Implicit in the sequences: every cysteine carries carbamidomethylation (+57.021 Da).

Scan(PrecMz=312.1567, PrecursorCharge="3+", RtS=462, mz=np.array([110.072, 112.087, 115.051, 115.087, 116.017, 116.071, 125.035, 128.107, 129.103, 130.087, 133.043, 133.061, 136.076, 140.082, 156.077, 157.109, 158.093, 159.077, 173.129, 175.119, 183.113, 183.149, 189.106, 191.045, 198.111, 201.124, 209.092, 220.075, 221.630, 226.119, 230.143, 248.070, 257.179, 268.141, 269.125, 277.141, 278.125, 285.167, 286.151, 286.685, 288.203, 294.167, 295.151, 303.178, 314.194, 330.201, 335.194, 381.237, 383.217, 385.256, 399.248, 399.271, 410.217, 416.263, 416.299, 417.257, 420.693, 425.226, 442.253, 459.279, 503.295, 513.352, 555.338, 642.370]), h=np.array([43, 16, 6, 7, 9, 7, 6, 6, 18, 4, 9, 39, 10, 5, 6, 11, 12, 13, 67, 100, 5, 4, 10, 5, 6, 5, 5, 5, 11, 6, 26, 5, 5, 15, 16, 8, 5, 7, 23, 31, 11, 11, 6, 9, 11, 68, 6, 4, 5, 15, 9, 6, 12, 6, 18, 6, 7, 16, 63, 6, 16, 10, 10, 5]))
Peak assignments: 175.119 is y1 +R, 459.279 is y3 +QR, 230.143 is y3++, 286.685 is y4++ +I, 330.201 is y5++ +S, 410.217 is y6++ +C, 157.109 is y1-H2O, 158.093 is y1-NH3, 314.194 is y2-NH3, 442.253 is y3-NH3, 221.630 is y3-NH3++, 555.338 is y4-NH3, 642.370 is y5-NH3, 248.070 is a2, 112.087 is Imm-R-NH3, 133.043 is Imm-C(cam)
Sequence: DCSIQRR
How sure: 98%
Also possible: n/a
Chemical formula: C35H63N15O13S
Precursor error: +3.4 ppm
Intensity explained: 42%
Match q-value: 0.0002
Measured neutral mass: 933.448 Da
Residues whose order the peaks leave open: Q5-R6

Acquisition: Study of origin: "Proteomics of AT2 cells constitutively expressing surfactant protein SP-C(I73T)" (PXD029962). This sample is of Mus musculus origin. Proteins were cut into peptides with trypsin. Run on Q Exactive HF, fragmented with HCD.